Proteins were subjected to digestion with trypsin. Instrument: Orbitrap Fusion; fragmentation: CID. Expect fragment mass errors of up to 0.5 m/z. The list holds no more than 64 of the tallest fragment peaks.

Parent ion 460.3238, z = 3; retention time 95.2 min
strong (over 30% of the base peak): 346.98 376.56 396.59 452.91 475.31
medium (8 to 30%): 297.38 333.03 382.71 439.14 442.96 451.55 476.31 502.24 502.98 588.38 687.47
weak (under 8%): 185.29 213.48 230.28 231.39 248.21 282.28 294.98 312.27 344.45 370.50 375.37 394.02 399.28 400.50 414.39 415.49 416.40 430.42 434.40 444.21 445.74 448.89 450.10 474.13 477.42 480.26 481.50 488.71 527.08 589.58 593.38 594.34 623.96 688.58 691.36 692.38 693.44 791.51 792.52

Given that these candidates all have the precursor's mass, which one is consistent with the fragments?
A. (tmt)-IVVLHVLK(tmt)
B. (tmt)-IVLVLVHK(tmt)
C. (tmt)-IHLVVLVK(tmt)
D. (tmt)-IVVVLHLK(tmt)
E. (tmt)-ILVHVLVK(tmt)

C ((tmt)-IHLVVLVK(tmt)).

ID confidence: 0.99
Marked peaks:
| m/z | ion |
|---|---|
| 297.38 | b3 2+ |
| 344.45 | y4 2+ |
| 346.98 | b4 2+ |
| 396.59 | b5 2+ |
| 452.91 | b6 2+ |
| 475.31 | y2 |
| 476.31 | y2 13C |
| 480.26 | b2 |
| 502.24 | b7 2+ |
| 588.38 | y3 |
| 589.58 | y3 13C |
| 593.38 | b3 |
| 594.34 | b3 13C |
| 687.47 | y4 |
| 688.58 | y4 13C |
| 692.38 | b4 |
| 693.44 | b4 13C |
| 791.51 | b5 |
| 792.52 | b5 13C |